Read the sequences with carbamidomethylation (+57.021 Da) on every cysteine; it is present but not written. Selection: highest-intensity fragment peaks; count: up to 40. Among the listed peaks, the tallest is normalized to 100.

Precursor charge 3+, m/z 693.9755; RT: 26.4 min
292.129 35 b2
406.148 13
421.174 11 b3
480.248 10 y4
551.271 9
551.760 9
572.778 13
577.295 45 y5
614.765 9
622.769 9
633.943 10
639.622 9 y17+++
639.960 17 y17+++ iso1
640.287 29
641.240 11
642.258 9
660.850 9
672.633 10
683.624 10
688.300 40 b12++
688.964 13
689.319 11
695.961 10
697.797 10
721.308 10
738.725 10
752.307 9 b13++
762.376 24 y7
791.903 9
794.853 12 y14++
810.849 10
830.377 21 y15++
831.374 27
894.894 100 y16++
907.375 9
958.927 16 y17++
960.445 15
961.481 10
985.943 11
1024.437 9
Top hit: YQEADYKGTMMGQPFEGK
Est. probability: 90%
Modifications: none | Elemental formula: C91H134N22O30S2 | Monoisotopic mass: 2078.9078 Da | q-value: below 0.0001 | Order taken from the database: D5-M11, F15-K18

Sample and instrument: Biological source: Flavobacterium sp. F52. Sample details: strain: DSM2064 (UW101); material: whole cells; medium: minimal A medium with glucose. Enzyme used for proteolysis: trypsin. Source instrument: Orbitrap Fusion.